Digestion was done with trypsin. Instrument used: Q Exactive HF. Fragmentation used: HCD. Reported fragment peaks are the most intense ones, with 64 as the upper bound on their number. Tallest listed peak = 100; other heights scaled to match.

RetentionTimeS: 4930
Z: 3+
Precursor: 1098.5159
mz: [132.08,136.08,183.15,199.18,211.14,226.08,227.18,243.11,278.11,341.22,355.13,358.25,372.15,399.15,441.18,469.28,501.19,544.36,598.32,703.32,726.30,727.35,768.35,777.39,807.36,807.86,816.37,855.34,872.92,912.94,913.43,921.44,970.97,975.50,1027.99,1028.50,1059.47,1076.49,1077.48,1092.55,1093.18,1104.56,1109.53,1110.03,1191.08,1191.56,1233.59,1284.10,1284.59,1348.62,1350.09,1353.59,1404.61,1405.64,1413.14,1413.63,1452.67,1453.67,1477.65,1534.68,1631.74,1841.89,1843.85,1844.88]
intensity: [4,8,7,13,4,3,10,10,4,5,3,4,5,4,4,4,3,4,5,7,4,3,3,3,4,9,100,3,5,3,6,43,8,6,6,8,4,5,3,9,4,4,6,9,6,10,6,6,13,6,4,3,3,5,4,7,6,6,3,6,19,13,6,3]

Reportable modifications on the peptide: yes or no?
None.

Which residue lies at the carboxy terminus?
Lysine [K].

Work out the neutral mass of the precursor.
Neutral mass = 3 × (m/z − 1.00728) = 3292.526 Da.

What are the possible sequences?
LLNQEEGEYYNVPIPEGDEEGNMELRQK
Estimated confidence: near certain

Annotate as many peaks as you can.
136.08 is Imm-Y, 183.15 is internal PI-CO, 199.18 is a2, 211.14 is internal PI, 227.18 is b2, 243.11 is internal NQ, 278.11 is internal YN, 341.22 is b3, 372.15 is internal NQE, 399.15 is internal PEGD, 441.18 is internal YYN, 469.28 is b4, 501.19 is internal NQEE, 544.36 is y4, 598.32 is b5, 703.32 is y12 2+, 807.36 is y14-H2O 2+, 807.86 is y14-NH3 2+, 816.37 is y14 2+, 872.92 is y15 2+, 912.94 is y16-NH3 2+, 913.43 is b8, 921.44 is y16 2+, 970.97 is y17 2+, 975.50 is y8, 1027.99 is y18 2+, 1028.50 is y18 2+ iso1, 1059.47 is b9-NH3, 1076.49 is b9, 1104.56 is y9, 1109.53 is y19 2+, 1110.03 is y19 2+ iso1, 1191.08 is y20 2+, 1233.59 is y10, 1284.10 is y22 2+, 1284.59 is y22 2+ iso1, 1348.62 is y11, 1353.59 is b11, 1404.61 is y24-NH3 2+, 1405.64 is y12, 1413.14 is y24 2+, 1413.63 is y24 2+ iso1, 1452.67 is b12, 1453.67 is b12 iso1, 1534.68 is y13, 1631.74 is y14, 1841.89 is y16

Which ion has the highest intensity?
The ion observed at m/z 816.37 is y14 2+. It represents the last 14 residues (PEGDEEGNMELRQK), charge 2+.

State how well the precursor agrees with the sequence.
The calculated value is m/z 1098.5137, and the resulting error is +2.0 ppm.

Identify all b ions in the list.
b2, b3, b4, b5, b8, b9, b11 and b12.